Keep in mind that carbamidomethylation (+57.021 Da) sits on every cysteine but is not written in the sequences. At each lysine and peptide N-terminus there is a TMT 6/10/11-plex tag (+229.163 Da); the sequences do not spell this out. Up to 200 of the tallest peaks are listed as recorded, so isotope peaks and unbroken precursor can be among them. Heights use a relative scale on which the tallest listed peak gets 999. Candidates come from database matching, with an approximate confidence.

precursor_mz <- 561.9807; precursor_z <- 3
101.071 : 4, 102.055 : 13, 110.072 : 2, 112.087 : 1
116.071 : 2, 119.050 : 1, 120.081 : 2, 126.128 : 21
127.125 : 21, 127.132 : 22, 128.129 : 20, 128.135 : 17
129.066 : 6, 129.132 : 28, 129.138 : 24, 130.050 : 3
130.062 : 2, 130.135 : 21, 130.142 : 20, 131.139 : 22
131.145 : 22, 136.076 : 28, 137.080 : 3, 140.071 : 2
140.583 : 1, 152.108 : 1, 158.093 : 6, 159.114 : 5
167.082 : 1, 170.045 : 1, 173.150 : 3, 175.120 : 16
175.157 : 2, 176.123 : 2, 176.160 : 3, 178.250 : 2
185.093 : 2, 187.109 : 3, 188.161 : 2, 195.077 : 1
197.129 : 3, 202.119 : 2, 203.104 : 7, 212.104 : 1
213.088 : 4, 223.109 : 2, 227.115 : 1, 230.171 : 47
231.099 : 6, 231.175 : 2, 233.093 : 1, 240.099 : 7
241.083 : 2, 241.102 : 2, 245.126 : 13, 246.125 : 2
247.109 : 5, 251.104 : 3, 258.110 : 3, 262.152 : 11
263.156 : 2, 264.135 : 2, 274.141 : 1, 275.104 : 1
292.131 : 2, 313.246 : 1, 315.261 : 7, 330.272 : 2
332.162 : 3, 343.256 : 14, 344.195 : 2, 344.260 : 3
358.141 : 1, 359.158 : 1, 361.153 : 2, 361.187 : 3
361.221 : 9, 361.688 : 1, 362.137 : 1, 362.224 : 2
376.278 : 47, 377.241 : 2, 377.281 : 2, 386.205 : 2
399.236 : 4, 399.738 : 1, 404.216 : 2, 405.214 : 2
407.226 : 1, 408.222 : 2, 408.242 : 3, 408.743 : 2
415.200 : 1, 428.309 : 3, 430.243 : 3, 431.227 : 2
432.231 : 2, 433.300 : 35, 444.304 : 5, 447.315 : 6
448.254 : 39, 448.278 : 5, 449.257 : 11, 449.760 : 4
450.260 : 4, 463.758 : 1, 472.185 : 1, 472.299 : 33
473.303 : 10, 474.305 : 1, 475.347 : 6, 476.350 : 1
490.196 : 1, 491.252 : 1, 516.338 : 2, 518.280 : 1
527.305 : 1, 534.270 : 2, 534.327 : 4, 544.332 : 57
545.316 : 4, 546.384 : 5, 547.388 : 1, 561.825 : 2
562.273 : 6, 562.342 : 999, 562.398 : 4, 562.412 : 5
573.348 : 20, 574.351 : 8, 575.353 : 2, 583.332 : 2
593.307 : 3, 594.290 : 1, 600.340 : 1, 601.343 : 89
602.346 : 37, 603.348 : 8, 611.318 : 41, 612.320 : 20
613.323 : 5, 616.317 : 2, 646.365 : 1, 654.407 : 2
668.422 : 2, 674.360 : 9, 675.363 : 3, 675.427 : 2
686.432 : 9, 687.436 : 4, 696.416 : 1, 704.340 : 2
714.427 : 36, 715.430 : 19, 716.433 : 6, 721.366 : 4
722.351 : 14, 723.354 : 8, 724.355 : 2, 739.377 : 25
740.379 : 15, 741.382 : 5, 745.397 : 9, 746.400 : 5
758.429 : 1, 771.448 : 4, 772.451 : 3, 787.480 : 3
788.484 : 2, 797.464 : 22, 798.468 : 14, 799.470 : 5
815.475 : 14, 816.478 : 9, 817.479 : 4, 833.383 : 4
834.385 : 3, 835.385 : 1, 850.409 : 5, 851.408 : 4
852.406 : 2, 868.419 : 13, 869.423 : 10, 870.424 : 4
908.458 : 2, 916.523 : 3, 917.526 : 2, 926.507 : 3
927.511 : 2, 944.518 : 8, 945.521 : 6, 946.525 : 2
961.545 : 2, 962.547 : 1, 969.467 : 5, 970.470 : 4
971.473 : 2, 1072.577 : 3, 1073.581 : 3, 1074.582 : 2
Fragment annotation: 376.278 y1 +K, 475.347 y2 +V, 546.384 y3 +A, 675.427 y4 +E, 545.316 b3 +DSL, 674.360 b4 +E, 745.397 b5 +A, 908.458 b6 +Y, 527.305 b3-H2O, 646.365 a4, 102.055 imm. E, 136.076 imm. Y, 230.171 whole tag, 126.128 reporter, 127.125 reporter, 127.132 reporter, 128.129 reporter, 128.135 reporter, 129.132 reporter, 129.138 reporter, 130.135 reporter, 130.142 reporter, 131.139 reporter, 131.145 reporter, 137.080 imm. Y isotope, 231.175 whole tag isotope, 377.281 y1 isotope, 476.350 y2 isotope, 547.388 y3 isotope, 675.363 b4 isotope, 746.400 b5 isotope
Proposed peptides:
1) DSLEAYTEAVK: 90%
PTMs: only the fixed ones
Elemental formula: C69[13C]8H124N14[15N]2O25
Calculated monoisotopic mass: 1682.9133 Da
Share of listed intensity explained: 17%
Backbone bonds with an ion: 8 of 10
Protein match: Polynucleotide adenylyltransferase region (Dhaf_3428, B8FPL4)
Protein's organism: Desulfitobacterium hafniense
Measured neutral mass: 1682.920 Da
Likely interfering peptide: IEELTEQYSVSR [z=3] - 175.120 y1, 262.152 y2, 361.221 y3, 448.254 y4, 472.299 b2, 601.343 b3, 611.318 y5, 714.427 b4, 739.377 y6, 815.475 b5, 868.419 y7, 944.518 b6, 969.467 y8, 1072.577 b7

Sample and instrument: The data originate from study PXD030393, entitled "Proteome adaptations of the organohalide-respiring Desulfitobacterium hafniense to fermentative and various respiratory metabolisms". The biological source of the sample is Desulfitobacterium hafniense DCB-2. Recorded for this sample: strain: DCB-2; material: cells; extract: OFF-Gel peptide fraction; fraction: 01. Digestion enzyme: trypsin. Fragmentation: HCD; instrument: Orbitrap Fusion Lumos.